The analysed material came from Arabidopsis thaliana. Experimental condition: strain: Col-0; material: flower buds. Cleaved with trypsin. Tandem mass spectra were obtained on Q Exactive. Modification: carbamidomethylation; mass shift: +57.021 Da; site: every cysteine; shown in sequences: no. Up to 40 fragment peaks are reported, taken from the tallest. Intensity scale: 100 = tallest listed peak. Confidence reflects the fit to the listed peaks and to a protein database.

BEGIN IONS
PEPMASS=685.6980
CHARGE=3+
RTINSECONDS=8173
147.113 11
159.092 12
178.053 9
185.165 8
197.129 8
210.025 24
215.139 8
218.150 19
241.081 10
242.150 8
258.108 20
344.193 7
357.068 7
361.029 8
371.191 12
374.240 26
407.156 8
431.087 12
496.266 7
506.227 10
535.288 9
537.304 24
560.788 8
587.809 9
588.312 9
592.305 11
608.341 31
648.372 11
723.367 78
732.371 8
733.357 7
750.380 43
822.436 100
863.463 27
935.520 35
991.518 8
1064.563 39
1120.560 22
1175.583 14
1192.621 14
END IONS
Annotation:
* 147.113 = y1
* 218.150 = y2
* 374.240 = y4
* 537.304 = y5
* 608.341 = y6
* 723.367 = y7
* 822.436 = y8
* 935.520 = y9
* 1064.563 = y10
* 1192.621 = y11
* 344.193 = b3
* 592.305 = b5
* 750.380 = b7
* 863.463 = b8
* 991.518 = b9
* 496.266 = b9^2+
* 1120.560 = b10
* 560.788 = b10^2+
* 587.809 = y11-H2O^2+
* 732.371 = b7-H2O
* 733.357 = b7-NH3
* 242.150 = int IQ
* 258.108 = int QE
* 371.191 = int IQE
* 407.156 = int DAYG
* 588.312 = y11-H2O^2+ iso1
Top candidate: TNKFTSAIQEIVDAYGVAK, probability 0.99
Mods: none | Molecular formula: C92H147N23O30 | Monoisotopic mass: 2054.0684 Da | Share of listed intensity explained: 80% | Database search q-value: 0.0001 | Precursor neutral mass: 2054.072 Da